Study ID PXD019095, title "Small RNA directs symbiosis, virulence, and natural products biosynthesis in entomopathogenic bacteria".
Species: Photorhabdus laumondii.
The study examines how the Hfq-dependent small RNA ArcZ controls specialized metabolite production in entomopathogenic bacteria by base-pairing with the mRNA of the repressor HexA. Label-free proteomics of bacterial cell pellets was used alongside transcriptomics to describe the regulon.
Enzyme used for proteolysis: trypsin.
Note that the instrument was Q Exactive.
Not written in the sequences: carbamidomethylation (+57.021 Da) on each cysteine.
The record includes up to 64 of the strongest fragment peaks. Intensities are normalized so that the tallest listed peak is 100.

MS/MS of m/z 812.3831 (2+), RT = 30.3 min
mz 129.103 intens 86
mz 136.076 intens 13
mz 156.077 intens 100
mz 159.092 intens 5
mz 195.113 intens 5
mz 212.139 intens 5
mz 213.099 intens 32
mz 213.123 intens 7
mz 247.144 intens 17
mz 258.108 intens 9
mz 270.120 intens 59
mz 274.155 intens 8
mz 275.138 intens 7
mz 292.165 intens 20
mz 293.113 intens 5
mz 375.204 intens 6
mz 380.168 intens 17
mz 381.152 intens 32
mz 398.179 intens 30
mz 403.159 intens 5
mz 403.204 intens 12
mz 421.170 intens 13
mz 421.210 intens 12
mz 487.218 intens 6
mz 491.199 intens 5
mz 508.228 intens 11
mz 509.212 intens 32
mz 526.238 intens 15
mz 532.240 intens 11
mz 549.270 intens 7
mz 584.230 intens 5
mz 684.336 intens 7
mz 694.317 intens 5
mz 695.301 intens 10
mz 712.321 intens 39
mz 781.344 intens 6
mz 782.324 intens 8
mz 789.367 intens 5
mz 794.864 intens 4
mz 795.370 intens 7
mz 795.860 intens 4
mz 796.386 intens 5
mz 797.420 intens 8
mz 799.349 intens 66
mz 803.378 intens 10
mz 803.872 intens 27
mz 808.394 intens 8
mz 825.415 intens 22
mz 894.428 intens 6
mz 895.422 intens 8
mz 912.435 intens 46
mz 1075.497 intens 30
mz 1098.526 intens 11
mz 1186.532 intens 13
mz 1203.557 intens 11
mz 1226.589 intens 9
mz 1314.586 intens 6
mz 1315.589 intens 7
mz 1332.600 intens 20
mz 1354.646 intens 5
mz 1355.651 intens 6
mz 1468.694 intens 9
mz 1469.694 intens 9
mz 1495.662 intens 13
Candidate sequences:
1. KYEQYLSWQQGGH (prob. 0.99)
Mods: none | Precursor error: +2.4 ppm | Explained intensity: 73% | Cleavages seen: 10 of 12 | From protein: Flagella biosynthesis regulatory protein FliZ (fliZ, A0A6L9JH51) | Location: 158-170 | Organism: Photorhabdus laumondii | Neutral mass: 1622.752 Da | Order not fixed by the main ion series: Y5-L6, S7-W8
Assigned peaks: {"136.076": "imm(Y)", "156.077": "y1", "159.092": "imm(W)", "213.099": "y2", "258.108": "int(EQ)", "270.120": "y3", "274.155": "b2-H2O", "275.138": "b2-NH3", "292.165": "b2", "293.113": "int(YE)", "380.168": "y4-H2O", "381.152": "y4-NH3", "398.179": "y4", "403.159": "int(YEQ-H2O)", "421.170": "int(YEQ)", "421.210": "b3", "509.212": "y5-NH3", "526.238": "y5", "532.240": "b4-NH3", "549.270": "b4", "584.230": "int(YEQY)", "694.317": "b5-H2O", "695.301": "b5-NH3", "781.344": "y7-H2O", "782.324": "y7-NH3", "797.420": "a6", "799.349": "y7", "803.378": "precursor-H2O++", "803.872": "precursor-NH3++", "808.394": "b6-NH3", "825.415": "b6", "895.422": "b7-NH3", "1075.497": "y9", "1098.526": "b8", "1186.532": "y10-NH3", "1203.557": "y10", "1226.589": "b9", "1314.586": "y11-H2O", "1315.589": "y11-H2O iso1", "1332.600": "y11", "1354.646": "b10", "1355.651": "b10 iso1", "1468.694": "b12", "1469.694": "b12 iso1", "1495.662": "y12"}